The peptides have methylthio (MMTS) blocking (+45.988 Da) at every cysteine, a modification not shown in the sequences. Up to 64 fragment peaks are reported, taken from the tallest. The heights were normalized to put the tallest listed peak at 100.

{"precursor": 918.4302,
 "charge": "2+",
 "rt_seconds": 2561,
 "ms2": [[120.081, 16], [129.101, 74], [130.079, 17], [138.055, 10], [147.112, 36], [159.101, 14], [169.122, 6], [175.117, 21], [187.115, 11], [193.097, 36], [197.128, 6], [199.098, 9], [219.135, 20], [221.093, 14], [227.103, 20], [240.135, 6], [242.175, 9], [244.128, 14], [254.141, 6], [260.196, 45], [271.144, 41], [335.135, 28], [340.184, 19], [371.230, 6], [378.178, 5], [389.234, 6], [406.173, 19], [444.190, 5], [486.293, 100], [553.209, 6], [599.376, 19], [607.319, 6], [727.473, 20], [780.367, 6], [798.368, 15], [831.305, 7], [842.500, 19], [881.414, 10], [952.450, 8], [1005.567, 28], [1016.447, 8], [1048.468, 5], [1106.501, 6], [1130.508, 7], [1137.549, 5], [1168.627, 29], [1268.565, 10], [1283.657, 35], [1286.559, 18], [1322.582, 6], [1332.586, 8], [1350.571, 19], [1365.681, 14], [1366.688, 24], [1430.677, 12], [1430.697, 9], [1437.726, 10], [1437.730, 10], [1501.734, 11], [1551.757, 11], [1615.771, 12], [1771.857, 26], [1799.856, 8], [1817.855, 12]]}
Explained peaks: y1 147.11 | a2 193.10 | b2 221.09 | int(PE) 227.10 | int(DK) 244.13 | y2 260.20 | b3 335.14 | y3-H2O 371.23 | a4 378.18 | b4 406.17 | y4 486.29 | b5 553.21 | y5 599.38 | y6 727.47 | b7 831.31 | y7 842.50 | y14-NH3++ 881.41 | y8 1005.57 | y9 1168.63 | y10 1283.66 | a11 1322.58 | b11 1350.57 | y11-CH4SO 1366.69 | y11 1430.70 | y12-CH4SO 1437.73 | y12 1501.73 | y13 1615.77
Match: GYNAM(+15.99)DYYDKLPELK
ID confidence: confident, 99%
Chemical formula: C83H122N18O27S
Precursor mass error: +0.6 ppm
Share of listed intensity explained: 55%
Protein match: Alpha-1,4 glucan phosphorylase (PYGL, A0AAD8CXU4)
Measured neutral mass: 1834.846 Da
Order taken from the database: G1-Y2, P12-E13

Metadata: The sample is from Acipenser baerii. Sample details: material: seminal plasma; treatment: LH-RH injection. The protease used was trypsin. Acquisition instrument: Orbitrap Exploris 480.